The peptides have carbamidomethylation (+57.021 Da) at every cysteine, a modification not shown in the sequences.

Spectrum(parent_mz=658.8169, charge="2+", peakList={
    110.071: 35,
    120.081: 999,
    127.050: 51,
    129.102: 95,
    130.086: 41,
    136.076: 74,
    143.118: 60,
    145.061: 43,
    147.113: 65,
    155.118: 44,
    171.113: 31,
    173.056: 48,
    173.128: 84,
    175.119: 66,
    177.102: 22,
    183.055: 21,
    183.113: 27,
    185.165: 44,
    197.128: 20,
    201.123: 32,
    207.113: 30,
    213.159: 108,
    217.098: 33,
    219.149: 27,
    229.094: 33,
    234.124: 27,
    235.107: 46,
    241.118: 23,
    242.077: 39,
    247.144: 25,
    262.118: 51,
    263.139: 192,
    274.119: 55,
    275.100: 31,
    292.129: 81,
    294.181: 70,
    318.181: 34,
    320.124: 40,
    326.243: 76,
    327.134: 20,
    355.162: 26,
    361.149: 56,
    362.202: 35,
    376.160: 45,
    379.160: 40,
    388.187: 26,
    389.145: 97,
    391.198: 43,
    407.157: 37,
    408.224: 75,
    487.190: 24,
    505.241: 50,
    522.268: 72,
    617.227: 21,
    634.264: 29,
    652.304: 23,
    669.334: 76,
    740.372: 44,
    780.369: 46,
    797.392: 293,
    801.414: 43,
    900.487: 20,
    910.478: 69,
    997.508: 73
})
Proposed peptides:
#1 N(+0.98)GFSIGAFNNFK - 0.98
Molecular formula: C61H85N15O18
Precursor error: -0.3 ppm
Intensity explained: 70%
Backbone bonds with an ion: 10 of 11
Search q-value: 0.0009
Neutral mass: 1315.619 Da
Order not fixed by the main ion series: N1-G2
Labelled peaks:
ion	m/z
imm(F)	120.081
y1-H2O	129.102
y1-NH3	130.086
IG-CO internal	143.118
a2	145.061
y1	147.113
IG internal	171.113
b2	173.056
SI-CO internal	173.128
SI-H2O internal	183.113
SI internal	201.123
FS-CO internal	207.113
FS-H2O internal	217.098
NN internal	229.094
FN-CO internal	234.124
FS internal	235.107
FN internal	262.118
a3	292.129
y2	294.181
b3	320.124
FNN internal	376.160
a4	379.160
b4-H2O	389.145
y3-NH3	391.198
b4	407.157
y3	408.224
y4-NH3	505.241
y4	522.268
y5-NH3	652.304
y5	669.334
y6	740.372
y7-NH3	780.369
y7	797.392
y8	910.478
y9	997.508

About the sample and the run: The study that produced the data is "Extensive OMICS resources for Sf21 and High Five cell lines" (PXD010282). The study covers Spodoptera frugiperda and Trichoplusia ni. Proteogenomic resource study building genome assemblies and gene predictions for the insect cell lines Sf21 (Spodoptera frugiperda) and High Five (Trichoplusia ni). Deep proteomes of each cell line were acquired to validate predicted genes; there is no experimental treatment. Recorded for this sample: strain: Sf21; material: cells; extract: tryptic peptides, high pH reversed-phase prefractionated; method: MaxQuant Andromeda peak list, HCD FTMS. Digestion protease: trypsin. Fragments with a clear isotope pattern were recalculated as singly charged ions.